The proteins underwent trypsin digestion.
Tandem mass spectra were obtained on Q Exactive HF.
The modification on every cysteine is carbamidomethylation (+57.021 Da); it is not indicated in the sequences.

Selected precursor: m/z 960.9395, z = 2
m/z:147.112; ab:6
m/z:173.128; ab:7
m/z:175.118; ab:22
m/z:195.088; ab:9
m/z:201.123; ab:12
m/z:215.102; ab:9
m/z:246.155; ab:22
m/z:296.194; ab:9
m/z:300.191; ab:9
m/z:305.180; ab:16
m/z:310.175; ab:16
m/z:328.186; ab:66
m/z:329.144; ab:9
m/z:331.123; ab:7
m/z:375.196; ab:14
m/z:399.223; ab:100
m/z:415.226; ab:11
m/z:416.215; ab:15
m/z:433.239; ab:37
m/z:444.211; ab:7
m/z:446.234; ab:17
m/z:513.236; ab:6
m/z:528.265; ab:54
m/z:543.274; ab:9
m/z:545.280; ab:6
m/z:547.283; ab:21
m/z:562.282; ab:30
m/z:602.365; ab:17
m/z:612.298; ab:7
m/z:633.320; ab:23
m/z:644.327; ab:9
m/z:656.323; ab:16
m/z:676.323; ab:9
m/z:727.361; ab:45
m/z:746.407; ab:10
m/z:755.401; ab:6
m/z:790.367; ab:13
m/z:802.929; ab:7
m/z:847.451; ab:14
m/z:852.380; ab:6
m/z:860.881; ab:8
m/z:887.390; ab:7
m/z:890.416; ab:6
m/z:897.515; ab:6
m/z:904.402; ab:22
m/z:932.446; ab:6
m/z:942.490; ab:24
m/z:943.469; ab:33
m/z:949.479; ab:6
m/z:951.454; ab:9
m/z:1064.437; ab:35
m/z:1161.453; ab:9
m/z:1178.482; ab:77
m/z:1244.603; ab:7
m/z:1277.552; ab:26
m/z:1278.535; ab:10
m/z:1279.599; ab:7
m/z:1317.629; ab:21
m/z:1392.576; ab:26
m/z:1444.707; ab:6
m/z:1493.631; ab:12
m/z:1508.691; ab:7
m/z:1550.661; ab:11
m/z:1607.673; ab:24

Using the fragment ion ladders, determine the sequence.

Since the precursor at m/z 960.9395 has charge 2+, its neutral mass is 1919.864 Da.

y ladder from the C-terminus, baseline water + proton = 19.018:
y1 175.118: +156.100 = R
y2 246.155: +71.037 = A
y3 375.196: +129.041 = E
y4 446.234: +71.038 = A
y5 547.283: +101.049 = T
y6 676.323: +129.040 = E
y7 790.367: +114.044 = N
y8 904.402: +114.035 = N
y9 1064.437: +160.035 = C(+57.02)
y10 1178.482: +114.045 = N
y11 1277.552: +99.070 = V
y12 1392.576: +115.024 = D
y13 1493.631: +101.055 = T
y14 1550.661: +57.030 = G
y15 1607.673: +57.012 = G
End of the y ladder to MH+: 313.20 = an open gap

Reading the b ions from the N-terminus, with a proton (1.007) as the start:
b2 201.123: +200.116 = a mass that would fit L/I + S, or T + V
b 644.327: +443.204 = an open gap

Between the cleavages of b 201.123 and y 1607.673, by the precursor mass: 113.08 = L/I

Reading, N- to C-terminus: (200.116 Da)LGGTDVNCNNETAEAR (unresolved stretches are given as masses). Each L may be isoleucine.

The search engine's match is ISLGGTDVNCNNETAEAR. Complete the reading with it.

The gap of 200.116 is IS, calculated 200.116.
The whole peptide comes to 1919.864 Da, against 1919.864 measured.

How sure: 0.99
Marked peaks: a2 173.128, y1 175.118, b2 201.123, y2 246.155, b3-H2O 296.194, internal DVN 329.144, internal GGTD 331.123, y3 375.196, y4 446.234, y5 547.283, b7 644.327, y6 676.323, y7 790.367, y16(2+) 860.881, y8-NH3 887.390, y8 904.402, y9 1064.437, y10-NH3 1161.453, y10 1178.482, y11 1277.552, y12 1392.576, y13 1493.631, y14 1550.661, y15 1607.673